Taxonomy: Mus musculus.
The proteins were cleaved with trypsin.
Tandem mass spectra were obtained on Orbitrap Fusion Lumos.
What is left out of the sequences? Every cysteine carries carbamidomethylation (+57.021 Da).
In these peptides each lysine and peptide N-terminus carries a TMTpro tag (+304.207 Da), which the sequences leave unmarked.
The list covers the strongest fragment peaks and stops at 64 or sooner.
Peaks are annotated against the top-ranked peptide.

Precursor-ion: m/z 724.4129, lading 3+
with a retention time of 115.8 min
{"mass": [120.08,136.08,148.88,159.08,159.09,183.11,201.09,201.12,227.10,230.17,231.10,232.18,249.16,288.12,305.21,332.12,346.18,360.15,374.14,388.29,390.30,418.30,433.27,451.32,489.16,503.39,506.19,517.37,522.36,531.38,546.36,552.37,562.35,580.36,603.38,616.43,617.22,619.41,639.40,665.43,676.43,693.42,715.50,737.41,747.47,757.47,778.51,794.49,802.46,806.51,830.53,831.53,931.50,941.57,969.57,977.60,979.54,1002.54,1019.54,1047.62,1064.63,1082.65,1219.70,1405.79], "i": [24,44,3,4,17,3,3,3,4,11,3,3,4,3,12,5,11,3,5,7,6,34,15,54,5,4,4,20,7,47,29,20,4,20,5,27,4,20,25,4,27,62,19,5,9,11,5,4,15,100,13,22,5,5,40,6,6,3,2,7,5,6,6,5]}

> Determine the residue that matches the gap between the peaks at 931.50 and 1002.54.
The two peaks differ by 71.04; this matches alanine (A), residue mass 71.04.

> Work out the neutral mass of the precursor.
M = (m/z − 1.00728) × 3 = 2170.217 Da.

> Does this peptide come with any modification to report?
No.

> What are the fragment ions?
451.32 y1, 552.37 y2, 639.40 y3, 802.46 y4, 931.50 y5, 1002.54 y6, 433.27 b1, 546.36 b2, 693.42 b3, 806.51 b4, 969.57 b5, 1082.65 b6, 665.43 a3, 778.51 a4, 941.57 a5, 159.08 internal-SA, 183.11 internal-LS-H2O, 201.09 internal-AE, 201.12 internal-LS, 288.12 internal-SAE, 120.08 F immonium, 136.08 Y immonium, 305.21 whole tag

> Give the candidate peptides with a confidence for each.
* QLFLYLSAEYSTK (99%)

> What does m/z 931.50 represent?
For m/z 931.50, the assignment is y5: the last 5 residues (EYSTK), charge 1+.